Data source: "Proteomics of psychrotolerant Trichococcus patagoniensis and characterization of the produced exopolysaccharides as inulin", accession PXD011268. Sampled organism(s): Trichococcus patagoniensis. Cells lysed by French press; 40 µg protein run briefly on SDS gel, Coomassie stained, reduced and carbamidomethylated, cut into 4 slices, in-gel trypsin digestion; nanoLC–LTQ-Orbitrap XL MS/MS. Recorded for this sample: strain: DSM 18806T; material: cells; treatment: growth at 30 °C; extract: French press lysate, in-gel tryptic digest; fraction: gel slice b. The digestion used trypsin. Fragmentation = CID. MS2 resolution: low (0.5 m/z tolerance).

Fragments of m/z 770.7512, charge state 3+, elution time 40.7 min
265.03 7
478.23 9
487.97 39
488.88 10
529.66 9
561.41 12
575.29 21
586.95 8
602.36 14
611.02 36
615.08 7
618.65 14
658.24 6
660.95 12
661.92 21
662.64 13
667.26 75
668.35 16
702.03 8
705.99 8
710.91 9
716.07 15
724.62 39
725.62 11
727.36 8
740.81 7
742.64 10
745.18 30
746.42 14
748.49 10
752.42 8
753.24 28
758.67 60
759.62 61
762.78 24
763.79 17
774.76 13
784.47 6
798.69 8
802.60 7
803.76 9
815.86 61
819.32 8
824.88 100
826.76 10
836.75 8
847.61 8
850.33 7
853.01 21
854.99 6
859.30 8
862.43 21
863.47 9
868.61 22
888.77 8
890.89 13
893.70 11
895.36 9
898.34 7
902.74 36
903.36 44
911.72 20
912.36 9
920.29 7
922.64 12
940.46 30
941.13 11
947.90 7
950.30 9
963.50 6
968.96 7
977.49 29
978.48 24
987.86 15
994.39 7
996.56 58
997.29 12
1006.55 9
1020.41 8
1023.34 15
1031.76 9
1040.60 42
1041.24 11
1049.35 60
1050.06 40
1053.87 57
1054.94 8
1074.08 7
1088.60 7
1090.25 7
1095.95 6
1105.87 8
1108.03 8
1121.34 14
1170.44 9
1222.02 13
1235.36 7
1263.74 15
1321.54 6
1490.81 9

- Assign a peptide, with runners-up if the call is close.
  VISGGTDNHLLLLDVTSSGLNGK [almost certain]

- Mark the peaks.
  575.29 (y6), 611.02 (b12(2+)), 667.26 (b13(2+)), 724.62 (b14(2+)), 727.36 (b8-NH3), 824.88 (b16(2+)), 862.43 (y9), 863.47 (y9 iso1), 868.61 (b17(2+)), 898.34 (y17(2+)), 940.46 (b19(2+)), 977.49 (y10), 994.39 (b10), 1049.35 (y21(2+)), 1053.87 (b21(2+))

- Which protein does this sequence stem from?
  Serine hydroxymethyltransferase (glyA, A0A2T5IN50), residues 297 to 319.

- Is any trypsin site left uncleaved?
  None were missed.